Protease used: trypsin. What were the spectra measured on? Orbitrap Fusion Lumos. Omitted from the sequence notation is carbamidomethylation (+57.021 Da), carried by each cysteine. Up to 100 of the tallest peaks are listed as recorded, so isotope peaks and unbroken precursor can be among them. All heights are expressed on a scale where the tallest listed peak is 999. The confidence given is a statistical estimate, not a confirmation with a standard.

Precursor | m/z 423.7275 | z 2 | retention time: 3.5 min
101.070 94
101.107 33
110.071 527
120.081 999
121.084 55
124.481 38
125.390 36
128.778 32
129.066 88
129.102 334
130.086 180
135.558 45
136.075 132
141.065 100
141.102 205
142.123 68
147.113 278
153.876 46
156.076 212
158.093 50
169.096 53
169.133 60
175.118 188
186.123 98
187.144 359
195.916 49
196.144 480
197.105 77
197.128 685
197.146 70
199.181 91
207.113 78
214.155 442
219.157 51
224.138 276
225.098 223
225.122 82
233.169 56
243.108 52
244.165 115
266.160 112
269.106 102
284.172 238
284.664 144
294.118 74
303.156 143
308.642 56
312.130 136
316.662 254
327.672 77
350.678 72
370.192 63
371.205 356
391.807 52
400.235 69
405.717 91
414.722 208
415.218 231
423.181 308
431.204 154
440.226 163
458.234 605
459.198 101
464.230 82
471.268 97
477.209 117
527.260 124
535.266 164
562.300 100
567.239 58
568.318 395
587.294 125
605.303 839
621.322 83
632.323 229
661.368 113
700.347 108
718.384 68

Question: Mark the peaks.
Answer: 147.113 y1 | 284.172 y2 | 371.205 y3 | 458.234 y4 | 605.303 y5 | 303.156 y5++ | 718.384 y6 | 700.347 b6 | 350.678 b6++ | 129.102 y1-H2O | 130.086 y1-NH3 | 266.160 y2-H2O | 440.226 y4-H2O | 587.294 y5-H2O | 224.138 b2-H2O | 225.122 b2-NH3 | 101.070 a1 | 214.155 a2 | 414.722 precursor-H2O++ | 415.218 precursor-NH3++ | 197.105 int. SH-CO | 225.098 int. SH | 294.118 int. SSH-H2O | 312.130 int. SSH | 459.198 int. FSSH | 101.107 imm(K) | 110.071 imm(H) | 120.081 imm(F) | 121.084 imm(F) iso1

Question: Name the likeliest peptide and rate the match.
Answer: QLFSSHK
Match probability: 99%